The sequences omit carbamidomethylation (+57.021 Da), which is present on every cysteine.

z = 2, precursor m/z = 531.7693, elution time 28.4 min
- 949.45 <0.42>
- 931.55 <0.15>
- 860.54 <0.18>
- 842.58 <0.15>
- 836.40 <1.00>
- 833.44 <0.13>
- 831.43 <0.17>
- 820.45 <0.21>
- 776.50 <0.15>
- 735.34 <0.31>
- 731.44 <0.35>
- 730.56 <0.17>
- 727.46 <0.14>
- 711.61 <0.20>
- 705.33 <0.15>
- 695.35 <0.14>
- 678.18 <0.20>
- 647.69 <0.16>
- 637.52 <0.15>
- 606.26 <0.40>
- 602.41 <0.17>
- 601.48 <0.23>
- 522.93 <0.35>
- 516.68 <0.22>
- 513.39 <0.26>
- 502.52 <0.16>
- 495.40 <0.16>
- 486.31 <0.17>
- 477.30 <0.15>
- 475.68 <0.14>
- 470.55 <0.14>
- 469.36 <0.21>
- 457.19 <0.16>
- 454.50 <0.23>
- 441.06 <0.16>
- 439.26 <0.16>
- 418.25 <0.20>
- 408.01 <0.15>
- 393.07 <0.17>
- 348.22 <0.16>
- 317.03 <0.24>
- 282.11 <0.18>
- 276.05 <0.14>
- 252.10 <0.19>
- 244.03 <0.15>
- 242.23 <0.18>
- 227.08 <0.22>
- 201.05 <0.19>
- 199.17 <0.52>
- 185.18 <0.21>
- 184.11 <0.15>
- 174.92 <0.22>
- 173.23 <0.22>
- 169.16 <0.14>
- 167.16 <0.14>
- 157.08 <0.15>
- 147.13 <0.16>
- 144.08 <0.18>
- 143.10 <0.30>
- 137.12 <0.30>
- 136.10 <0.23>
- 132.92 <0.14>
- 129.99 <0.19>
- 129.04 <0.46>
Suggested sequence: LLTEEEYR(+10)
Confidence: 0.99
Also possible: -
Chemical formula: C40[13C]6H73N7[15N]4O17; Calculated monoisotopic mass: 1061.5269 Da; Share of listed intensity explained: 32%; Bond coverage: 7 of 7; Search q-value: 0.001; Protein match: Nuclear envelope integral membrane protein 1 (NEMP1, O14524); Protein's organism: Homo sapiens; Order taken from the database: none
Marked peaks:
136.10,imm. Y
167.16,y1-H2O
185.18,y1
199.17,a2
227.08,b2
348.22,y2
439.26,b4-H2O
457.19,b4
477.30,y3
522.93,precursor-H2O 2+
606.26,y4
735.34,y5
836.40,y6
949.45,y7

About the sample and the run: The biological material was derived from Homo sapiens. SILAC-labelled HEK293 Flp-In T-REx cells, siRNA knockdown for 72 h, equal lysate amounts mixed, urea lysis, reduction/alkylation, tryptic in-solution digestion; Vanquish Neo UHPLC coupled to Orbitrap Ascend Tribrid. The protease here was trypsin. Spectra were acquired by HCD fragmentation; the instrument was Orbitrap Ascend. The fragment scans are low resolution (about ±0.5 m/z).